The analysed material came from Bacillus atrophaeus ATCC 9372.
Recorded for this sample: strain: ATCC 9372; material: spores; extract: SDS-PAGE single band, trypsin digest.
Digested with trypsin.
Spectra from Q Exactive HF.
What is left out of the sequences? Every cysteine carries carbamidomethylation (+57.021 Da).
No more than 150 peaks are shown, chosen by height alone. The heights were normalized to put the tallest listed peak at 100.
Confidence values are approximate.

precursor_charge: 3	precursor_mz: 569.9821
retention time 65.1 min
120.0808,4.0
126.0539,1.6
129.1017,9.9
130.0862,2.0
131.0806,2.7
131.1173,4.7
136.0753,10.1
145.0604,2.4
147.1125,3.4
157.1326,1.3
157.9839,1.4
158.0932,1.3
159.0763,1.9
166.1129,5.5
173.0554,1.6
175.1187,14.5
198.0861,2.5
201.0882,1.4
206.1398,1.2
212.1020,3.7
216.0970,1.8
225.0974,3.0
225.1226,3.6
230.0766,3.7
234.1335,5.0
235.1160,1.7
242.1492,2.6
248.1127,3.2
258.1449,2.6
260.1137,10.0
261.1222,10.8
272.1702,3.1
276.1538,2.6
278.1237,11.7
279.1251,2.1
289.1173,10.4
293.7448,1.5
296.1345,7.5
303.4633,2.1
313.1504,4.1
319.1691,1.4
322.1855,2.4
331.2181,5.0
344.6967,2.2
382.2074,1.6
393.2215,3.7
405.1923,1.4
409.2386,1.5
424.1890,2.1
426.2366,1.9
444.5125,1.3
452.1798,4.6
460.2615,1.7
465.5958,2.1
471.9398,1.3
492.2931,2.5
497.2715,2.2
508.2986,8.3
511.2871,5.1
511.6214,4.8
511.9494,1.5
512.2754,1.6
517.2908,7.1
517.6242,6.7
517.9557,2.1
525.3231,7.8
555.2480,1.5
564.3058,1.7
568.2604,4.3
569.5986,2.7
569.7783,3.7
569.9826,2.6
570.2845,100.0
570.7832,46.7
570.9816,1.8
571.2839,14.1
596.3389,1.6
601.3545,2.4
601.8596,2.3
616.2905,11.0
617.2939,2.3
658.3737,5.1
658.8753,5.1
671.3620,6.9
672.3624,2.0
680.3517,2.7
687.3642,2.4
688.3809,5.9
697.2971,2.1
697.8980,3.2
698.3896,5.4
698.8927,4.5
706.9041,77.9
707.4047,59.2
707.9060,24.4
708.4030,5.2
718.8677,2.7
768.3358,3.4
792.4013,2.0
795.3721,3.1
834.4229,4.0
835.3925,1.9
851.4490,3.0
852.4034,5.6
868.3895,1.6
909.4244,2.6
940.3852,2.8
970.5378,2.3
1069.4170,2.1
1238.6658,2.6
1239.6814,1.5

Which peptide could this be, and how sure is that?
ASHPNTLAVIMIERR, high, 99%

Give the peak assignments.
131.08 = a2, 158.09 = y1-NH3, 159.08 = b2, 166.11 = y2++, 175.12 = y1, 278.12 = b3-H2O, 279.13 = b3-H2O 13C, 296.13 = b3, 313.15 = int PNT, 331.22 = y2, 409.24 = y6++, 426.24 = int PNTL, 460.26 = y3, 497.27 = int PNTLA, 517.29 = y13+++, 517.62 = y13+++ 13C, 517.96 = y13+++ 13C2, 564.31 = precursor-NH3+++, 569.98 = precursor+++, 596.34 = int PNTLAV, 601.35 = y10++, 601.86 = y10++ 13C, 658.37 = y11++, 658.88 = y11++ 13C, 680.35 = b13-H2O++, 687.36 = y5-NH3, 697.90 = y12-H2O++, 698.39 = y12-NH3++, 698.89 = y12-NH3++ 13C, 706.90 = y12++, 707.40 = y12++ 13C, 707.91 = y12++ 13C2, 708.40 = y12++ 13C3, 792.40 = b8, 970.54 = y8-NH3
Probable co-eluting peptide: GSALKALEGDAEYEEK, charge 3, m/z 570.61; its peaks: 145.06 = b2, 147.11 = y1, 216.10 = b3, 276.15 = y2, 568.26 = y4, 697.30 = y5, 768.34 = y6, 940.39 = y8